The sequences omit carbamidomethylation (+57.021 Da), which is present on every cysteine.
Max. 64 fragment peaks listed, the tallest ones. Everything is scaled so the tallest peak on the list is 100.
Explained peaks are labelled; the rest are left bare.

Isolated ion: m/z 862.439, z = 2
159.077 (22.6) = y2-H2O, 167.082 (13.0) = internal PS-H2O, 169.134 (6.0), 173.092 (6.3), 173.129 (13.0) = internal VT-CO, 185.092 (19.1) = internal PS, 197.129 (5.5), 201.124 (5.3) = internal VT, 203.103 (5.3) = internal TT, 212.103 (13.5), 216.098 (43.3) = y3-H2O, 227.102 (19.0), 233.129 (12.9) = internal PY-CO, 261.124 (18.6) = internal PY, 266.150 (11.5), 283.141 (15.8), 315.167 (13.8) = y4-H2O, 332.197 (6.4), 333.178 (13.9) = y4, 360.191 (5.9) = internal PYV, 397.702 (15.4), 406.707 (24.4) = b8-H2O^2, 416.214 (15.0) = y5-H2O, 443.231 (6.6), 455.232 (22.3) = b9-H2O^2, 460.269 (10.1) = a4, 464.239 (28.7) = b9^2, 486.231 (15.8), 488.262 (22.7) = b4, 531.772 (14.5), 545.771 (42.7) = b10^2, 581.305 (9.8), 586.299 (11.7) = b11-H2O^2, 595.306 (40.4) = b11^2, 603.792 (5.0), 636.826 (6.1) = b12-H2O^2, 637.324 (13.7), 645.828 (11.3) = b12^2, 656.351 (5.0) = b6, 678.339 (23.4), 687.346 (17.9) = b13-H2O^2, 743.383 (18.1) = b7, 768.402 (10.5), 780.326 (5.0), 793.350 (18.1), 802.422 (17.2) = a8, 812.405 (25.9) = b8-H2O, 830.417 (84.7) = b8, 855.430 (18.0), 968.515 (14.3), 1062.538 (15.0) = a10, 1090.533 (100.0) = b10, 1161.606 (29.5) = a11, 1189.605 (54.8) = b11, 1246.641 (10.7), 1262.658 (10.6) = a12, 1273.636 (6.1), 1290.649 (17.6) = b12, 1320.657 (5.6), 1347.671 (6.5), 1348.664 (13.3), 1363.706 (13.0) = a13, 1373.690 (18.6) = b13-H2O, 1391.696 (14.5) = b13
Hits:
#1 RPSFPASSPYVTTVGGT | near certain
Formula: C77H118N20O25
Monoisotopic mass: 1722.8577 Da
Explained intensity: 74%
Bonds covered: 9 of 16
Stretches of unproven order: R1-F4, P5-A6, V14-T17

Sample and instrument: Digestion enzyme: none used. Which instrument? Q Exactive.